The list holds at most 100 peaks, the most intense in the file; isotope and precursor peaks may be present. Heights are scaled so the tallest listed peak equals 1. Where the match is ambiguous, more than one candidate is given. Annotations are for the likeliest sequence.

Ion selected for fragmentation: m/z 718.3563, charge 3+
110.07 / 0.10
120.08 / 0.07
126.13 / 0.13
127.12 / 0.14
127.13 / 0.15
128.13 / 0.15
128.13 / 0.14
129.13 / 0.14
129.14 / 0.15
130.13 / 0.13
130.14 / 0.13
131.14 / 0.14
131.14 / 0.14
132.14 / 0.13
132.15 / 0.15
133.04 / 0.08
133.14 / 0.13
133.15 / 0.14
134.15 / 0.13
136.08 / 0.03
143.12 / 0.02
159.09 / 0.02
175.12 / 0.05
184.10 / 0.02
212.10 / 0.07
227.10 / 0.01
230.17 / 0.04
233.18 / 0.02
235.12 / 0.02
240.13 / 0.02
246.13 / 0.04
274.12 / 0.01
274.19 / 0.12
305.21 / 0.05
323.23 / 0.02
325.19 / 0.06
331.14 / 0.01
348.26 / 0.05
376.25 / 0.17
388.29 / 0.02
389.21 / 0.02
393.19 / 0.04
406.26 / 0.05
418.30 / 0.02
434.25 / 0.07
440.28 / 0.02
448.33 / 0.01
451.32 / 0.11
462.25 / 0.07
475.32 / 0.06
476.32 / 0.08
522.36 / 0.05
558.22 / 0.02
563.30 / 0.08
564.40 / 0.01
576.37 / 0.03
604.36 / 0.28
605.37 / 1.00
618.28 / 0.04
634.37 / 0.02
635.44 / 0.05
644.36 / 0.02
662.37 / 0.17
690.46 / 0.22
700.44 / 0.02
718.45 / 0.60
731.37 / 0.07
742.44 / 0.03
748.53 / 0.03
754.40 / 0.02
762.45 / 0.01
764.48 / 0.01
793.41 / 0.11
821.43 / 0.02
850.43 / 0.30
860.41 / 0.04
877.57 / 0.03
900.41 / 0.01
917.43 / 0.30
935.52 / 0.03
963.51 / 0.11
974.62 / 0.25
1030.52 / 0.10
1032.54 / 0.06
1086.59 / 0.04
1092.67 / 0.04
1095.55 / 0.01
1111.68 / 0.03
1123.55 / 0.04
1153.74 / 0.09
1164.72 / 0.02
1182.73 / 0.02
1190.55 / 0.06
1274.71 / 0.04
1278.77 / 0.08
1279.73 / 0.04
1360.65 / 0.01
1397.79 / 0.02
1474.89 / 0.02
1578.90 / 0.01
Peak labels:
y1 175.12
y2 274.19
y3 389.21
y5 618.28
y6 731.37
y7 860.41
y8 917.43
y9 1030.52
y10 1190.55
y12 1360.65
b1 434.25
b2 563.30
b3 662.37
b4 793.41
b5 850.43
b6 963.51
b7 1123.55
y8-NH3 900.41
b3-H2O 644.36
a1 406.26
a3 634.37
a6 935.52
a7 1095.55
int. GLC(+57.02) 331.14
imm. C(cam) 133.04
whole tag 305.21
reporter 126.13
reporter 127.12
reporter 127.13
reporter 128.13
reporter 128.13
reporter 129.13
reporter 129.14
reporter 130.13
reporter 130.14
reporter 131.14
reporter 131.14
reporter 132.14
reporter 132.15
reporter 133.14
reporter 133.15
reporter 134.15
Rank 1: (+304.21)-EEVMGLC(+57.02)IGELNDDVR
ID confidence: 0.99
Modifications: a TMTpro tag on the N-terminus and carbamidomethylation on C7 | Calculated monoisotopic mass: 2152.0465 Da | Mass error: +0.3 ppm | Matched intensity: 49% | Source protein: Lys-63-specific deubiquitinase BRCC36 (Brcc3, B2RYM5) | Order not fixed by the main ion series: N12-D13

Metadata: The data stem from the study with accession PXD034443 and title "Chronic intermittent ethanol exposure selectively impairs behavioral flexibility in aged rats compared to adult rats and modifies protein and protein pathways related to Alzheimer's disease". organism=Rattus norvegicus. Conditions of this sample: material: hippocampus; time: young adult (8 weeks old at start); tmt mix: ethanol gavage and water gavage rats; fraction: 13. Digest: trypsin. Instrument for these spectra: Q Exactive HF.